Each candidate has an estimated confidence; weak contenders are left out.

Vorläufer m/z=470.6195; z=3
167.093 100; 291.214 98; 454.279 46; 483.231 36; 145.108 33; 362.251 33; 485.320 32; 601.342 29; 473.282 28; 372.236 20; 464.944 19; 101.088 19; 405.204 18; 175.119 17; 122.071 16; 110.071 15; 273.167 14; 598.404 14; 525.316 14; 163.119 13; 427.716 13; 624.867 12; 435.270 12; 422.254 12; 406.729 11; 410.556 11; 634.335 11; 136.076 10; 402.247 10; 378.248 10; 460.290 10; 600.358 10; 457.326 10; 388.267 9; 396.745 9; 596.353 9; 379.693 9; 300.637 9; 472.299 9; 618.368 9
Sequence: [iTRAQ4plex]-QVLLH[Carbamidomethyl]QQAK[iTRAQ4plex] 90%
Modifications: an iTRAQ 4-plex tag on the N-terminus, carbamidomethylation on H5 and an iTRAQ 4-plex tag on K9
Precursor error: -1.9 ppm
Share of listed intensity explained: 48%
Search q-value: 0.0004
Taxon: Homo sapiens
Precursor neutral mass: 1408.837 Da
Stretches of unproven order: none
Peaks accounted for:
y1+ 291.214
tag ion 145.108
y2+ 362.251
b3+ 485.320
y4-NH3+ 601.342
y3-NH3+ 473.282
b2+ 372.236
precursor-NH3+++ 464.944
Imm-H 110.071
b1+ 273.167
b4+ 598.404
y5++ 406.729
y4-H2O+ 600.358
a3+ 457.326
b5++ 396.745
y3-H2O+ 472.299
y4+ 618.368

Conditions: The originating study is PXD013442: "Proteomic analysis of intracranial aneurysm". This sample is of Homo sapiens origin. Sample details: material: brain vessel tissue; groups in itraq mix: control and three intracranial aneurysm subgroups (pooled). Proteolysis was carried out with trypsin. Acquisition details: instrument LTQ Orbitrap, fragmentation HCD.